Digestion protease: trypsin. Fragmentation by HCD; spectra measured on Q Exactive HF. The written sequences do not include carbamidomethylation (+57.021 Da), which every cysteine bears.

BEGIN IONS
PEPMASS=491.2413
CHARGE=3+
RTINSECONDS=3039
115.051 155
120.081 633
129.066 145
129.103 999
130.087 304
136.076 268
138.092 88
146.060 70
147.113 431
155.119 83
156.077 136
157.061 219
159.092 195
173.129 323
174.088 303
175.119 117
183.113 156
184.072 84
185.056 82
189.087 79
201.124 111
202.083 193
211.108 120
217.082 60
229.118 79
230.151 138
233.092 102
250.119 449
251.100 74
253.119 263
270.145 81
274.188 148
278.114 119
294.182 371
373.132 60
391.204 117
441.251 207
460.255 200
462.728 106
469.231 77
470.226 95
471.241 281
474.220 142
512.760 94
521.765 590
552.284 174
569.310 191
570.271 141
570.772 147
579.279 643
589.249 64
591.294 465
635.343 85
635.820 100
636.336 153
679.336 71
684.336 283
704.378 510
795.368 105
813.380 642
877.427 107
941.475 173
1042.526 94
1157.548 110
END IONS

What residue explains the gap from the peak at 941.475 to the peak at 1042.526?
With a residue mass of 101.048, threonine (T) matches the gap of 101.051.

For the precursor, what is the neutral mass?
A neutral mass of 1470.702 Da follows from (m/z − 1.00728) × 3.

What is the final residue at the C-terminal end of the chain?
Lysine, i.e. K.

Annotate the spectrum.
- y1 +K, 147.11
- y2 +F, 294.18
- y3 +F, 441.25
- y4 +Q, 569.31
- y5 +D, 684.34
- y6 +E, 813.38
- y7 +K, 941.48
- y7²⁺, 471.24
- y8 +T, 1042.53
- y8²⁺, 521.77
- y9 +D, 1157.55
- y9²⁺, 579.28
- y10²⁺ +I, 635.82
- y11²⁺ +S, 679.34
- b2 +NS, 202.08
- y1-H2O, 129.10
- y1-NH3, 130.09
- y4-NH3, 552.28
- y6-H2O, 795.37
- y7-NH3²⁺, 462.73
- y8-H2O²⁺, 512.76
- y9-H2O²⁺, 570.27
- b2-H2O, 184.07
- b2-NH3, 185.06
- a2, 174.09
- internal SI-CO, 173.13
- internal SI-H2O, 183.11
- internal DT-CO, 189.09
- internal SI, 201.12
- internal DT, 217.08
- internal ID, 229.12
- internal TK, 230.15
- internal DTKE, 474.22
- imm. F, 120.08
- y9-H2O²⁺ 13C, 570.77

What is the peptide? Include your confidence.
NSIDTKEDQFFK
ID confidence: confident

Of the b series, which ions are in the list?
b2.